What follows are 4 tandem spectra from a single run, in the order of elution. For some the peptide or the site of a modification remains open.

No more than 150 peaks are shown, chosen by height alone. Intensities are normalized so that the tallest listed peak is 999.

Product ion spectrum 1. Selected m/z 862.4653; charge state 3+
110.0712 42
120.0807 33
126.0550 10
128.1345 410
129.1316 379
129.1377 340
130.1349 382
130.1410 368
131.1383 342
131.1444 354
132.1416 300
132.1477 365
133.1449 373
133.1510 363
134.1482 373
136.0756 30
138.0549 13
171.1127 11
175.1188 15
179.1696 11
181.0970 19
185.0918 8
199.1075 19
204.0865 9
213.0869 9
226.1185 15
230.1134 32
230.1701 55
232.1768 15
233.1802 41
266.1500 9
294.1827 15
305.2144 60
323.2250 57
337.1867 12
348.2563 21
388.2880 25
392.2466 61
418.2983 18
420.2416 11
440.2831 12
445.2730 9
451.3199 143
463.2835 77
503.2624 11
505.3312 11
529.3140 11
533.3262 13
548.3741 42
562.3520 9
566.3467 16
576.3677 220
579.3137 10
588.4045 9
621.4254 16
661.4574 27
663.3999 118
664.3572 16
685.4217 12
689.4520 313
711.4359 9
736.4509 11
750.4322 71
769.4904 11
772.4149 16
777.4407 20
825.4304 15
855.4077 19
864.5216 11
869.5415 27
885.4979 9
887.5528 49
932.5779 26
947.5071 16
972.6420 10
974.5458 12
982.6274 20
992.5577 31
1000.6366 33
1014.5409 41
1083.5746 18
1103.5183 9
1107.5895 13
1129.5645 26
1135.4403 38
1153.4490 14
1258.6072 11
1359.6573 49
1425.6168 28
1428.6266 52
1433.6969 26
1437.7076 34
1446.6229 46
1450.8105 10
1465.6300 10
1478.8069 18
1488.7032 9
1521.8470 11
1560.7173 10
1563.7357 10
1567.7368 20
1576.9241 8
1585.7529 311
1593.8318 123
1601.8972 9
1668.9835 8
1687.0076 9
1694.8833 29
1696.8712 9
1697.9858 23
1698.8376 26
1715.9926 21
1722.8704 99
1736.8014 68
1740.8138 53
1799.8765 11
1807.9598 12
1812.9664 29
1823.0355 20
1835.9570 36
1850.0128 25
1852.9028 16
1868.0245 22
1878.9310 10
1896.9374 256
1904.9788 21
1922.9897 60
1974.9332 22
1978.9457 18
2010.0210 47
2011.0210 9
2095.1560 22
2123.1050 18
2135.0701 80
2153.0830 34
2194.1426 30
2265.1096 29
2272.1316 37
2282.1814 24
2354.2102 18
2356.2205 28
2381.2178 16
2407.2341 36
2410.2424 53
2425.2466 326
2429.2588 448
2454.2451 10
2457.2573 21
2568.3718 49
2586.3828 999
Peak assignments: 451.3199 = y1 +K[+304.2071], 566.3467 = y2 +D, 663.3999 = y3 +P, 750.4322 = y4 +S, 992.5577 = y6 +EI, 1107.5895 = y7 +D, 1258.6072 = y8 +E[+21.9819], 1359.6573 = y9 +T, 1488.7032 = y10 +E, 1585.7529 = y11 +P, 1698.8376 = y12 +I, 1799.8765 = y13 +T, 1896.9374 = y14 +P, 2010.0210 = y15 +L, 2123.1050 = y16 +L, 2194.1426 = y17 +A, 392.2466 = b1 +[+304.2071]-S, 463.2835 = b2 +A, 576.3677 = b3 +L, 689.4520 = b4 +L, 887.5528 = b6 +PT, 1000.6366 = b7 +I, 1478.8069 = b11, 1593.8318 = b12 +D, 1722.8704 = b13 +E, 1835.9570 = b14 +I, 1922.9897 = b15 +S, 2135.0701 = b17 +PD, 974.5458 = y6-18, 1567.7368 = y11-18, 1878.9310 = y14-18, 445.2730 = b2-18, 869.5415 = b6-18, 982.6274 = b7-18, 1904.9788 = b15-18, 548.3741 = a3, 661.4574 = a4, 972.6420 = a7, 1450.8105 = a11, 1694.8833 = a13, 1807.9598 = a14, 171.1127 = internal PT-28, 181.0970 = internal PT-18, 185.0918 = internal SP, 199.1075 = internal PT, 213.0869 = internal PD, 305.2144 = intact tag, 128.1345 = reporter, 129.1316 = reporter, 129.1377 = reporter, 130.1349 = reporter, 130.1410 = reporter, 131.1383 = reporter, 131.1444 = reporter, 132.1416 = reporter, 132.1477 = reporter, 133.1449 = reporter, 133.1510 = reporter, 134.1482 = reporter, 2011.0210 = y15 iso1
Peptide: [+304.2071]-SALLPTIPETEDEISPDK[+304.2071] with a sodium ion in place of a proton (+21.982 Da) (unlocalised)
ID confidence: fairly confident
Competing matches: none
Precursor neutral mass: 2584.374 Da

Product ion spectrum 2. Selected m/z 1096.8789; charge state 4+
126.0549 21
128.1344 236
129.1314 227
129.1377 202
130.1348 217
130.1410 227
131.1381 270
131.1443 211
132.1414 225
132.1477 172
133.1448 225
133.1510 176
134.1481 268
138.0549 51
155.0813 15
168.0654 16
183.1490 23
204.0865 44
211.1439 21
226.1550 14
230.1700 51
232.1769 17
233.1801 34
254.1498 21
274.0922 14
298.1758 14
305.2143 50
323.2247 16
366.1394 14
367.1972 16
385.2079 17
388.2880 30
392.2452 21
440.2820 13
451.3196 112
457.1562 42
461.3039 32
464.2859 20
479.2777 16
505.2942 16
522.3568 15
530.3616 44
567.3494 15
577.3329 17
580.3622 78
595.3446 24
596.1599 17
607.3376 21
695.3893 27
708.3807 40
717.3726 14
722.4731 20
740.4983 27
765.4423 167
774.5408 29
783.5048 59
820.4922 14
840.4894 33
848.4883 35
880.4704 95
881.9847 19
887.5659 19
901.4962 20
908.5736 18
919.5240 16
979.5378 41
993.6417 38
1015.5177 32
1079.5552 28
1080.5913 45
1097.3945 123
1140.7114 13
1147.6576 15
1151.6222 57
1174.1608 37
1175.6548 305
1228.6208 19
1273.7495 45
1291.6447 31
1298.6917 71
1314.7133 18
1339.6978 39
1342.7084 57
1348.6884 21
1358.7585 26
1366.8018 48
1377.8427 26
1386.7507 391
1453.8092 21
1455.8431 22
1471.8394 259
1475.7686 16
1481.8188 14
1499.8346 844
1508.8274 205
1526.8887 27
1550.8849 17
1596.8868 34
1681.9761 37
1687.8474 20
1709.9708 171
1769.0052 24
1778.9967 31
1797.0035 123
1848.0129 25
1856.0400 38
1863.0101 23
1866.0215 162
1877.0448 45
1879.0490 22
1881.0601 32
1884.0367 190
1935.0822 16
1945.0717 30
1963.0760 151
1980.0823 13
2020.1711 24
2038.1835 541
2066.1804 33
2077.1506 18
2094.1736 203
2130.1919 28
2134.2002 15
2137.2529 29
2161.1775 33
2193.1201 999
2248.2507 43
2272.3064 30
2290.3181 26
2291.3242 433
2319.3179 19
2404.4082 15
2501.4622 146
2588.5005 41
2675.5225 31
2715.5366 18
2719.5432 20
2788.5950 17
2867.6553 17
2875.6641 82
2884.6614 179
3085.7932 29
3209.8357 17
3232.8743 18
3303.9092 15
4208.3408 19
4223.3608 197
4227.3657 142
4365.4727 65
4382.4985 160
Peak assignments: 451.3196 = y1 +K[+304.2071], 580.3622 = y2 +E, 765.4423 = y4 +GQ, 880.4704 = y5 +D, 979.5378 = y6 +V, 1080.5913 = y7 +T, 1151.6222 = y8 +A, 1298.6917 = y9 +F, 1508.8274 = y11 +PI, 2038.1835 = y13 +PK[+304.2071], 2137.2529 = y14 +V, 2291.3242 = y16 +PG, 2404.4082 = y17 +L, 2501.4622 = y18 +P, 2588.5005 = y19 +S, 2675.5225 = y20 +S, 2788.5950 = y21 +L, 3209.8357 = y25, 3085.7932 = b24, 2020.1711 = y13-18, 2867.6553 = y22-18, 254.1498 = internal PGV, 298.1758 = internal PLS, 385.2079 = internal PLSS, 464.2859 = internal PLPGV, 595.3446 = internal PLSSPL, 740.4983 = internal PK[+304.2071]PI, 783.5048 = internal PGVPK[+304.2071], 887.5659 = internal PK[+304.2071]PIF, 305.2143 = intact tag, 128.1344 = reporter, 129.1314 = reporter, 129.1377 = reporter, 130.1348 = reporter, 130.1410 = reporter, 131.1381 = reporter, 131.1443 = reporter, 132.1414 = reporter, 132.1477 = reporter, 133.1448 = reporter, 133.1510 = reporter, 134.1481 = reporter
Peptide: [+304.2071]-RFSSGATYPNIPLSSPLPGVPK[+304.2071]PIFATVDGQEK[+304.2071] as its M+1 isotope
ID confidence: fairly confident
Competing matches: none
Elemental formula: C183[13C]21H323N43[15N]6O56
Monoisotopic mass: 4382.4460 Da
Matched intensity: 42%
Bond coverage: 18 of 32
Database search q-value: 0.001
Precursor neutral mass: 4383.486 Da (M+1 peak)

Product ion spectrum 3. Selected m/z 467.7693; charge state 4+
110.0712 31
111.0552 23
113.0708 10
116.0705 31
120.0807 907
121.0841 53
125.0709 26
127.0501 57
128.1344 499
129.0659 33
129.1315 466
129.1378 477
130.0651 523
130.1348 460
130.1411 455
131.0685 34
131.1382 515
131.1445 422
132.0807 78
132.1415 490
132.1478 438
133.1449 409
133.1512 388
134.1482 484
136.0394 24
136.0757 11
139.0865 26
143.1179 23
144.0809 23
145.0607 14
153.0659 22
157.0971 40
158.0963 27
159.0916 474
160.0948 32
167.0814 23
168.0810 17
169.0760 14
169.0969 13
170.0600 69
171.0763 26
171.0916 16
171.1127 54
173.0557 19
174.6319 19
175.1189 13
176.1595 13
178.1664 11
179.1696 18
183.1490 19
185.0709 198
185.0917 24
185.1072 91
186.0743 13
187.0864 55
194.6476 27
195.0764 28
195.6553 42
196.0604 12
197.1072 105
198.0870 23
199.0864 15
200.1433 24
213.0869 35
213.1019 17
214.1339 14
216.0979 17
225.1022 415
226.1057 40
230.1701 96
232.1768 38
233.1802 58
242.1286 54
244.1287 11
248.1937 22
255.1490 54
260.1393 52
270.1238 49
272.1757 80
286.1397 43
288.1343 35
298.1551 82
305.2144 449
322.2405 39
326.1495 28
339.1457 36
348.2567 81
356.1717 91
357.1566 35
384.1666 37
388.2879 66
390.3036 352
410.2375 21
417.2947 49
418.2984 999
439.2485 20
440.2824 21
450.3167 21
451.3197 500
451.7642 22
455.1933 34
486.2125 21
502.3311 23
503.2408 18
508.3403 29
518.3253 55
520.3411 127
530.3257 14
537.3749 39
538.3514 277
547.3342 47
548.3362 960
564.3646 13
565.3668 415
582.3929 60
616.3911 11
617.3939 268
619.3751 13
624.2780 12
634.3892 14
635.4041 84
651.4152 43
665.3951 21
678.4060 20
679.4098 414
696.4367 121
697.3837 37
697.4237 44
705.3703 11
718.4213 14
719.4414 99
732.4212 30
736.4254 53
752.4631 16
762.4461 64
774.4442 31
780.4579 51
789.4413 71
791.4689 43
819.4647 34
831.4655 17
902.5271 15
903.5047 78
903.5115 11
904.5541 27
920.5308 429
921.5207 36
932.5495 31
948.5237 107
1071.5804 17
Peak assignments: no ion series assigned
Peptide: not identified
Precursor neutral mass: 1867.048 Da

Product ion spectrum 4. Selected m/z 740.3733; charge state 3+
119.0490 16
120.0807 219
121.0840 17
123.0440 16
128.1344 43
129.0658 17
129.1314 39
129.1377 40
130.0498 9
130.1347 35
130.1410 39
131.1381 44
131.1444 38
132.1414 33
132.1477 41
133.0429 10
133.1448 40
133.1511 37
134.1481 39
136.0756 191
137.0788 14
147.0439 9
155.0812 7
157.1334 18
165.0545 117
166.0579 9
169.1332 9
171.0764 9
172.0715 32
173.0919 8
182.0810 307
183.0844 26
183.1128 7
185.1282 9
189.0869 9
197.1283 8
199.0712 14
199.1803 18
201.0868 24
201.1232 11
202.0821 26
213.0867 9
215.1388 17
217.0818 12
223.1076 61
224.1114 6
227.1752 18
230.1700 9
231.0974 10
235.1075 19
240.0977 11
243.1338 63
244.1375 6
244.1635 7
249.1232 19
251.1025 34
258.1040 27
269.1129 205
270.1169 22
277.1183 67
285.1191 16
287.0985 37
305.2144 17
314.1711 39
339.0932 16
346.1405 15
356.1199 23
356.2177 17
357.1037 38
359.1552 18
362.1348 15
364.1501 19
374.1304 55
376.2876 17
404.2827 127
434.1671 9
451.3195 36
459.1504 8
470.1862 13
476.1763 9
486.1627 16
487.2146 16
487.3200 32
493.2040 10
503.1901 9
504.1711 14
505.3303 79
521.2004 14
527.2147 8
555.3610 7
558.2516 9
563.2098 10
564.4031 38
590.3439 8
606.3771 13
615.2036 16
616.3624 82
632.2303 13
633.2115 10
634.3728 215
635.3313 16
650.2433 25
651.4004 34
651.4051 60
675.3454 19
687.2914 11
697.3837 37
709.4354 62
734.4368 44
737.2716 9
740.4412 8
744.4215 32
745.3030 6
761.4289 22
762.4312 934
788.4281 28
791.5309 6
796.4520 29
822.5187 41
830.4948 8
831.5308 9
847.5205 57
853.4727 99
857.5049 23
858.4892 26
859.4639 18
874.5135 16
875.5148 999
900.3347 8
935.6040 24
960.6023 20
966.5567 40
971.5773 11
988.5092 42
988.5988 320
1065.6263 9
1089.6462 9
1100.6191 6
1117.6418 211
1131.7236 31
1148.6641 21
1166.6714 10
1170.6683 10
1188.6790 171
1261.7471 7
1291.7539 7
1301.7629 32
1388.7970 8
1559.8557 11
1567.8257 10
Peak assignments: 182.0810 = y1 +Y, 269.1129 = y2 +S, 404.2827 = b1 +[+304.2071]-V, 505.3303 = b2 +T, 634.3728 = b3 +E, 762.4312 = b4 +Q, 875.5148 = b5 +L, 988.5988 = b6 +I, 1117.6418 = b7 +E, 1188.6790 = b8 +A, 1301.7629 = b9 +I, 1388.7970 = b10 +S, 1559.8557 = b12 +NG, 251.1025 = y2-18, 527.2147 = y4-18, 900.3347 = y8-18, 487.3200 = b2-18, 616.3624 = b3-18, 744.4215 = b4-18, 857.5049 = b5-18, 858.4892 = b5-17, 971.5773 = b6-17, 1100.6191 = b7-17, 1170.6683 = b8-18, 376.2876 = a1, 606.3771 = a3, 734.4368 = a4, 847.5205 = a5, 960.6023 = a6, 1089.6462 = a7, 157.1334 = internal AI-28, 172.0715 = internal NG, 173.0919 = internal EA-28, 183.1128 = internal IS-18, 185.1282 = internal AI, 189.0869 = internal ES-28, 199.0712 = internal ES-18, 199.1803 = internal LI-28, 201.0868 = internal EA, 201.1232 = internal IS, 202.0821 = internal SN, 213.0867 = internal TE-18, 215.1388 = internal IE-28, 217.0818 = internal ES, 227.1752 = internal LI, 231.0974 = internal TE, 243.1338 = internal IE, 249.1232 = internal FE-28, 277.1183 = internal FE, 287.0985 = internal NGD, 314.1711 = internal IEA, 346.1405 = internal FES-18, 356.2177 = internal LIE, 359.1552 = internal TEQ, 364.1501 = internal FES, 374.1304 = internal SNGD, 434.1671 = internal NGDF, 120.0807 = F immonium, 136.0756 = Y immonium, 305.2144 = intact tag, 128.1344 = reporter, 129.1314 = reporter, 129.1377 = reporter, 130.1347 = reporter, 130.1410 = reporter, 131.1381 = reporter, 131.1444 = reporter, 132.1414 = reporter, 132.1477 = reporter, 133.1448 = reporter, 133.1511 = reporter, 134.1481 = reporter, 121.0840 = F immonium iso1, 137.0788 = Y immonium iso1, 183.0844 = y1 iso1, 244.1375 = internal IE iso1, 270.1169 = y2 iso1
Peptide: [+304.2071]-VTEQLIEAISNGDFESY
ID confidence: confident
Competing matches: none
Elemental formula: C92[13C]7H152N20[15N]2O35
Monoisotopic mass: 2218.0966 Da
Precursor error: +0.7 ppm
Matched intensity: 79%
Bond coverage: 13 of 16
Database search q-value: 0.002
Precursor neutral mass: 2218.098 Da

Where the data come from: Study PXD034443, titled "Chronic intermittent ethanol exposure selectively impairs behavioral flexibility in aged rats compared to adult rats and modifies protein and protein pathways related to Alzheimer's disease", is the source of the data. Sampled organism(s): Rattus norvegicus. Experimental condition: material: hippocampus; time: aged (70 weeks old at start); tmt mix: ethanol gavage and water gavage rats; fraction: 21. The digesting enzyme was trypsin. Run on Q Exactive HF.